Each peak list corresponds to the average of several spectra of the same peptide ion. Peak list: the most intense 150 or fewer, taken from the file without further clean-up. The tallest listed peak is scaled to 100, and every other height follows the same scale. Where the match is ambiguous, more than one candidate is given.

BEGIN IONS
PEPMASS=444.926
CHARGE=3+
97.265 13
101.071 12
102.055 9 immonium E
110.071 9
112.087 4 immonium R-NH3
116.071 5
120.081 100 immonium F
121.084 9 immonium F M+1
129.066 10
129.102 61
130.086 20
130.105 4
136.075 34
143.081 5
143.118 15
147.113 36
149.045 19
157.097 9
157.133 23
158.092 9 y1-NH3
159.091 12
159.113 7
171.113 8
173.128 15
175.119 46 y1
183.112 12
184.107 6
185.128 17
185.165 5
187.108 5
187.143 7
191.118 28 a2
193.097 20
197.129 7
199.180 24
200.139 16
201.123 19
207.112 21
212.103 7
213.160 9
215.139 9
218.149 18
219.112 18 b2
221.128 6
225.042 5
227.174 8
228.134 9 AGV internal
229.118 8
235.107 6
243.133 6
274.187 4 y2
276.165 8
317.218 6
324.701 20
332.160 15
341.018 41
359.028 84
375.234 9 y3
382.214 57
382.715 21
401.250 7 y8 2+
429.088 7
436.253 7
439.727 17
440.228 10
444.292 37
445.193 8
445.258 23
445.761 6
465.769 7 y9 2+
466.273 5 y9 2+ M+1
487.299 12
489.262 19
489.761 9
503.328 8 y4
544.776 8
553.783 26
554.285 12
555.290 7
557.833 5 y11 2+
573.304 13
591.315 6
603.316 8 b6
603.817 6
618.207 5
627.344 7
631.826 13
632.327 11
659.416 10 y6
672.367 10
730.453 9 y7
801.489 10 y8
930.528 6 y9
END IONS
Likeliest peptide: FAALEAAGVKTVR
Assignment confidence: 99%
Modifications: none | Molecular formula: C60H101N17O17 | Theoretical neutral mass: 1331.7561 Da | Explained intensity: 23% | Organism: Escherichia coli

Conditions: Sample source (organism): Escherichia coli. Ion dissociation was performed by HCD.